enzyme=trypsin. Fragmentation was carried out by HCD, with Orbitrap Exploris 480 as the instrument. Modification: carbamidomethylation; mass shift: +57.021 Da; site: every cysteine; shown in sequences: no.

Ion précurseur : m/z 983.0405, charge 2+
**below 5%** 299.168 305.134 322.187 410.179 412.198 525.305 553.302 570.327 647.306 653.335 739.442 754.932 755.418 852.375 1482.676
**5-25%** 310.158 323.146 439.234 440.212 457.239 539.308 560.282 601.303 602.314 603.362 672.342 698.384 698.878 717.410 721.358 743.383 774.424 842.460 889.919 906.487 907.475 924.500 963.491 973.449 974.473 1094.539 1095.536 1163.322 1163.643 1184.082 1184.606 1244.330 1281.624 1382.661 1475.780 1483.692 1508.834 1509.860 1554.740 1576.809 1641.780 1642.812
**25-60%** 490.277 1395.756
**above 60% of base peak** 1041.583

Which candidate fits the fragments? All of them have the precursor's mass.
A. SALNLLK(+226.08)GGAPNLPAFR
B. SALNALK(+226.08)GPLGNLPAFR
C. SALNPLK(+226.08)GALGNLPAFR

SALNALK(+226.08)GPLGNLPAFR, candidate B.

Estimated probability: 0.90
Labelled peaks:
1041.583 → y10
490.277 → y4
1395.756 → y11
774.424 → y7
924.500 → b7
1508.834 → y12
907.475 → b7-17
906.487 → b7-18
457.239 → b5
1475.780 → b13
603.362 → y5
717.410 → y6
698.384 → y11^2
440.212 → b5-17
439.234 → b5-18
754.932 → y12^2
553.302 → b6-17
570.327 → b6
322.187 → y2